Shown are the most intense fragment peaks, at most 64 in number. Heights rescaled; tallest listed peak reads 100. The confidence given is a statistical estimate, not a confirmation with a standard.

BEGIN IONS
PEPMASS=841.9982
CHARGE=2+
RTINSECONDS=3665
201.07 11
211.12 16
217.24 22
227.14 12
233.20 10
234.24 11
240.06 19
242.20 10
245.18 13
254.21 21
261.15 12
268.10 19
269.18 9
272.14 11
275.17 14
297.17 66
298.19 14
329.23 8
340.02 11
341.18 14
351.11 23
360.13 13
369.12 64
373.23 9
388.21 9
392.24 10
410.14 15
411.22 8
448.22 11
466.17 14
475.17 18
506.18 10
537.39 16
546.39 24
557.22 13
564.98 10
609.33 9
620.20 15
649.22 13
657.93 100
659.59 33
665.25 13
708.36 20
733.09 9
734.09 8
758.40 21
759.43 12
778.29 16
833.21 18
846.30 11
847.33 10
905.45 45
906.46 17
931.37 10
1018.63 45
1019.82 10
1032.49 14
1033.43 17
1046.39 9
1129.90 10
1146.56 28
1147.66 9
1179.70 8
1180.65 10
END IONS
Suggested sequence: [Gln->pyro-Glu]-QGVTPAQLFVLASLKK
Est. probability: 99%
Formula: C79H131N19O21
Calculated mass: 1681.9767 Da
Precursor mass error: +3.1 ppm
Share of listed intensity explained: 57%
Backbone bonds with an ion: 12 of 15
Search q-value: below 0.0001
Protein match: HTH-type transcriptional repressor MdtR (mdtR, O32181)
Residues: 33-48
What each peak is:
m/z 240.06: a3
m/z 268.10: b3
m/z 275.17: y2
m/z 341.18: a4
m/z 351.11: b4-H2O
m/z 369.12: b4
m/z 388.21: y3
m/z 448.22: b5-H2O
m/z 466.17: b5
m/z 475.17: y4
m/z 537.39: b6
m/z 546.39: y5
m/z 609.33: y11^2
m/z 657.93: y12^2
m/z 659.59: y6
m/z 665.25: b7
m/z 708.36: y13^2
m/z 758.40: y7
m/z 759.43: y7 M+1
m/z 778.29: b8
m/z 833.21: parent-H2O^2
m/z 905.45: y8
m/z 906.46: y8 M+1
m/z 1018.63: y9
m/z 1019.82: y9 M+1
m/z 1146.56: y10
m/z 1147.66: y10 M+1

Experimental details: The sample was sourced from Bacillus subtilis subsp. subtilis NCIB 3610 = ATCC 6051 = DSM 10. Proteolysis: trypsin. Method used for fragmentation: HCD. The fragment scans are low resolution (about ±0.5 m/z).